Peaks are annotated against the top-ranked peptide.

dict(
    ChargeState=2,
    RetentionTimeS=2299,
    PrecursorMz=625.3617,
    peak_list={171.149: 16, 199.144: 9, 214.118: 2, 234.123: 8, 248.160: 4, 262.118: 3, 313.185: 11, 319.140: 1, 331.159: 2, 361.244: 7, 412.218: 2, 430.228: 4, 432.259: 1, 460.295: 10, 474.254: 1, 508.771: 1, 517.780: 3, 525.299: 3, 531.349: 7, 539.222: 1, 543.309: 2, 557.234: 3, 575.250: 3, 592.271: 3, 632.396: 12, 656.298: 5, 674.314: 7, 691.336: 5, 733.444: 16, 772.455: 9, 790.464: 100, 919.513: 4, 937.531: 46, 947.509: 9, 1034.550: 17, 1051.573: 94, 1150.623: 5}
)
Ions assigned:
- 248.160: y(2)
- 361.244: y(3)
- 531.349: y(5)
- 632.396: y(6)
- 733.444: y(7)
- 790.464: y(8)
- 937.531: y(9)
- 1051.573: y(10)
- 199.144: b(2)
- 313.185: b(3)
- 772.455: y(8)-H2O
- 919.513: y(9)-H2O
- 1034.550: y(10)-NH3
- 517.780: y(10)-NH3(2+)
- 171.149: a(2)
- 214.118: int VN
- 234.123: int NF-CO
- 262.118: int NF
- 319.140: int NFG
- 331.159: int GTTA
Call: VVNFGTTAVITK
Match probability: 0.99
Alternatives: nothing close
Chemical formula: C57H96N14O17; Intensity explained: 85%; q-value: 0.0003; Order not shown by the fragments: A8-V9, T11-K12

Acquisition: The protease used was trypsin. Mass spectrometer: Q Exactive.